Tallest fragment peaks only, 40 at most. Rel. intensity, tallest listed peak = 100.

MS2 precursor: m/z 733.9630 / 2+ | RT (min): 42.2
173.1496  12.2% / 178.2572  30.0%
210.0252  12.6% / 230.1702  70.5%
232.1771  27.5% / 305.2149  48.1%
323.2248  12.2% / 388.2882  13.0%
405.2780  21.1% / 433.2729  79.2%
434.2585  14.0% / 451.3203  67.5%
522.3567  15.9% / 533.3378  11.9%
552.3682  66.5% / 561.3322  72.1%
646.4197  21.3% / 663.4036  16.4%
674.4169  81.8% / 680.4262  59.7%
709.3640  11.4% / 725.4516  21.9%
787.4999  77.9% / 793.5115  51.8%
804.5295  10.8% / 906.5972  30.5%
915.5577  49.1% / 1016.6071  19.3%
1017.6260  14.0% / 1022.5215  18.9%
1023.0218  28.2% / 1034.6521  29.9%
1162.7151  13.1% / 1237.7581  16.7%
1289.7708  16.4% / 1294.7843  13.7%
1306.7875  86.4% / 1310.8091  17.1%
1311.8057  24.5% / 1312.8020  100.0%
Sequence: [+304.2071]-QQLLQTK[+304.2071]
Confidence: 99%
Mods: a TMTpro tag on the N-terminus and a TMTpro tag on K7
Chemical formula: C53[13C]14H117N13[15N]4O18
Theoretical neutral mass: 1465.9114 Da
Mass error: +0.1 ppm
From protein: Dystrophin (Dmd, P11531)
Taxon: Mus musculus
Neutral mass: 1465.911 Da
Residues the ladder does not order: none
Peak identities: [(305.2149, "tag ion"), (405.2780, "a1"), (433.2729, "b1"), (451.3203, "y1"), (533.3378, "a2"), (552.3682, "y2"), (561.3322, "b2"), (646.4197, "a3"), (663.4036, "y3-17"), (674.4169, "b3"), (680.4262, "y3"), (725.4516, "precursor-17^2"), (787.4999, "b4"), (793.5115, "y4"), (906.5972, "y5"), (915.5577, "b5"), (1016.6071, "b6"), (1017.6260, "y6-17"), (1034.6521, "y6")]

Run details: Sample: Mus musculus. The proteins had been digested by trypsin. Spectra from Orbitrap Fusion Lumos, fragmentation method HCD.